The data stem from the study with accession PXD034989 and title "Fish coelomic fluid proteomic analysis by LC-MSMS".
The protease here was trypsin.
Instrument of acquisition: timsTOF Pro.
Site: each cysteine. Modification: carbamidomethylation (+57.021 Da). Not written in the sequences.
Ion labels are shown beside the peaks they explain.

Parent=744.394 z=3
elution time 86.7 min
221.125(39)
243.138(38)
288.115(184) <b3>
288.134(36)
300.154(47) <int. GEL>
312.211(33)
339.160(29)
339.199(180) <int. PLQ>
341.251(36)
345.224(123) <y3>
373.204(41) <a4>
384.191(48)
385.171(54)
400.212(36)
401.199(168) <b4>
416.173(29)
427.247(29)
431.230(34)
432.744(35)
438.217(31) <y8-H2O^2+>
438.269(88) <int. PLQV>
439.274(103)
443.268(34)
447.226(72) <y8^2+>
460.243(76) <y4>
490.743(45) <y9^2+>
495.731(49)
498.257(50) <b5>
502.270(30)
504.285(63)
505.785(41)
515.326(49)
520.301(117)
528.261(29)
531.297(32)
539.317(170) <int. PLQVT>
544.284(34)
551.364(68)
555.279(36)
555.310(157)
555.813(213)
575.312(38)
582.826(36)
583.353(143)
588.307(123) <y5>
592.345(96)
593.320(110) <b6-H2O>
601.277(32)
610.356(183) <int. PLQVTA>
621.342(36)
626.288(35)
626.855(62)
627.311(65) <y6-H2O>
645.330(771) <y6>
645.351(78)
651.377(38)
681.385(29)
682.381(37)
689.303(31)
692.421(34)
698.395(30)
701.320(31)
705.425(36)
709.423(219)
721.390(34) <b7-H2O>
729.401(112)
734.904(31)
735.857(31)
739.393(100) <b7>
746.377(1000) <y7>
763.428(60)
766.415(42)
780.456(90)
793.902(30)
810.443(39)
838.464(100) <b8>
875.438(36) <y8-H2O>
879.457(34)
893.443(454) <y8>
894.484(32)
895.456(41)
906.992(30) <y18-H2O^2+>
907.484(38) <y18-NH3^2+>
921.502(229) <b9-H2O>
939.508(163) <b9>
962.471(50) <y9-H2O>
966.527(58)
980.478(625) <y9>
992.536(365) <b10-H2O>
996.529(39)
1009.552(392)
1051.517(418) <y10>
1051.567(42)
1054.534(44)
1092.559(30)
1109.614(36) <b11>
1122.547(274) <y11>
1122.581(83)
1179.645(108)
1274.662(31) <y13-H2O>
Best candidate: TGELPLQVTAVAASFTGQDAVR, secure, 99%
Modifications: none | Monoisotopic mass: 2230.1594 Da | Bond coverage: 15 of 21 | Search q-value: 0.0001 | Measured neutral mass: 2230.160 Da | Residues the ladder does not order: T1-E3, L6-Q7, A10-V11, A20-R22